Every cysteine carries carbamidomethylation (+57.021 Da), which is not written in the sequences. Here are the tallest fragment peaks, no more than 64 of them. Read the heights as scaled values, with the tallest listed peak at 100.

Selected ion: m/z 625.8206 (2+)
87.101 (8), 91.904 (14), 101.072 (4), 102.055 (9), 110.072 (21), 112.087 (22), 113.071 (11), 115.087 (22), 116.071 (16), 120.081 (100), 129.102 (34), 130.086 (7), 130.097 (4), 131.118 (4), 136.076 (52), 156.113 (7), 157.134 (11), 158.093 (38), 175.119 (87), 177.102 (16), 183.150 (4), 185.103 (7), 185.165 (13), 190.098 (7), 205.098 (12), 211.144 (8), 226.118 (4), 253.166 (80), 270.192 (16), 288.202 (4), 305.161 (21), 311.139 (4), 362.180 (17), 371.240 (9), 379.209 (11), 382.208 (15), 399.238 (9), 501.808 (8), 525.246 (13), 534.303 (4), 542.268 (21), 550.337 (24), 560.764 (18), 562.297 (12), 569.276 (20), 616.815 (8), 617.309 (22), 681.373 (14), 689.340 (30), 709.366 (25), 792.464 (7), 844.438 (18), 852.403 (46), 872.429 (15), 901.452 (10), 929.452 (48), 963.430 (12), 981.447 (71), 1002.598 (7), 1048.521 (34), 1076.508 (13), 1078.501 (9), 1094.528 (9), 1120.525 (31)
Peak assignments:
175.12 → y1+ +R
379.21 → y3+ +GF
542.27 → y4+ +Y
689.34 → y5+ +F
852.40 → y6+ +Y
981.45 → y7+ +E
569.28 → y8++ +R
270.19 → b2+ +IR
399.24 → b3+ +E
562.30 → b4+ +Y
709.37 → b5+ +F
872.43 → b6+ +Y
929.45 → b7+ +G
158.09 → y1-NH3+
305.16 → y2-NH3+
362.18 → y3-NH3+
525.25 → y4-NH3+
963.43 → y7-H2O+
1120.53 → y8-NH3+
560.76 → y8-NH3++
253.17 → b2-NH3+
382.21 → b3-NH3+
371.24 → a3+
534.30 → a4+
681.37 → a5+
844.44 → a6+
901.45 → a7+
616.82 → p-H2O++
617.31 → p-NH3++
177.10 → GF-CO internal
205.10 → GF internal
311.14 → YF internal
102.06 → imm E
112.09 → imm R-NH3
120.08 → imm F
136.08 → imm Y
Matches: {"IREYFYGFR": "99%"}
Precursor error: +1.8 ppm
Intensity explained: 75%
Bond coverage: 8 of 8
Taxon: Homo sapiens
Measured neutral mass: 1249.627 Da

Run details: organism=Homo sapiens. Paclitaxel-arrested 293T cells lysed, anti-FLAG immunoprecipitation, SDS-PAGE, in-gel tryptic digestion; nano-LC C18 120 min gradient, Q Exactive HF-X DDA, ion trap CID MS/MS; Sequest HT/Proteome Discoverer and SAINT scoring. The sample: strain: HEK293T; material: cells; treatment: paclitaxel (mitotic arrest); time: mitosis; medium: DMEM with 10% fetal bovine serum; extract: anti-FLAG immunoprecipitation, in-gel digest. Digestion of the proteins employed trypsin. Method used for fragmentation: HCD.